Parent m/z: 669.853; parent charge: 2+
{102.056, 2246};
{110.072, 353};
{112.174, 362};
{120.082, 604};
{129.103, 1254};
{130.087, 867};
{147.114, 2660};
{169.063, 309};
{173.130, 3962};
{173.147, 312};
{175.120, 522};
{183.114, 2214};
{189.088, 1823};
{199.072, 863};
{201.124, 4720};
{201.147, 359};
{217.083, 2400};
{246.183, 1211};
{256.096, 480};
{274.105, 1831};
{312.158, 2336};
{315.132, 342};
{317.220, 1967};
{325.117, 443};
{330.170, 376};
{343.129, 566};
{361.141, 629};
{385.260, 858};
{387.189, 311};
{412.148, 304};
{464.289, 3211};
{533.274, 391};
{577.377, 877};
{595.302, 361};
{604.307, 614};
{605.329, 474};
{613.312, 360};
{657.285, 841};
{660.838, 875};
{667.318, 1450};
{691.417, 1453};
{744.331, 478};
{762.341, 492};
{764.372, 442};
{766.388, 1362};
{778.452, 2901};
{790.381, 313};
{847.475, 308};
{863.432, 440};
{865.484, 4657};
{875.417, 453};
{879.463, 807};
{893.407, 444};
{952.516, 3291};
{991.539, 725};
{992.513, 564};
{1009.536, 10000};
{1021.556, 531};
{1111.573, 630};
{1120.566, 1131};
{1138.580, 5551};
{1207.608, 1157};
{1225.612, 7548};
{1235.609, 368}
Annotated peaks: 147.114 -> y1 | 246.183 -> y2 | 317.220 -> y3 | 464.289 -> y4 | 577.377 -> y5 | 691.417 -> y6 | 778.452 -> y7 | 865.484 -> y8 | 952.516 -> y9 | 1009.536 -> y10 | 1138.580 -> y11 | 1225.612 -> y12 | 613.312 -> y12 2+ | 201.124 -> b2 | 330.170 -> b3 | 387.189 -> b4 | 875.417 -> b9 | 129.103 -> y1-H2O | 130.087 -> y1-NH3 | 847.475 -> y8-H2O | 992.513 -> y10-NH3 | 1120.566 -> y11-H2O | 1207.608 -> y12-H2O | 604.307 -> y12-H2O 2+ | 183.114 -> b2-H2O | 312.158 -> b3-H2O | 173.130 -> a2 | 189.088 -> int SE-CO | 199.072 -> int SE-H2O | 217.083 -> int SE | 256.096 -> int SEG-H2O | 274.105 -> int SEG | 102.056 -> imm. E | 120.082 -> imm. F
Match: ISEGSSSNIFAVK [0.99]
Modified residues: none; Chemical formula: C58H95N15O21; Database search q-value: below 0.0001; From protein: D-alanine aminotransferase (DEACI_1381, A0A8S0VWN3); Taxon: Acididesulfobacillus acetoxydans; Precursor neutral mass: 1337.691 Da; Stretches of unproven order: none

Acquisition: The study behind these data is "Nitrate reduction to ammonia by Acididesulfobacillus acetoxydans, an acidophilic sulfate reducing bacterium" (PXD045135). The specimen is from Acididesulfobacillus acetoxydans. Conditions of this sample: strain: DSM 29876; material: cells; medium: anoxic basal medium with glycerol and yeast extract; time: mid-exponential phase; treatment: nitrate as electron acceptor (20 mM nitrate). The protease used was trypsin. For these measurements the instrument was Orbitrap Exploris 480 and fragmentation was done by HCD.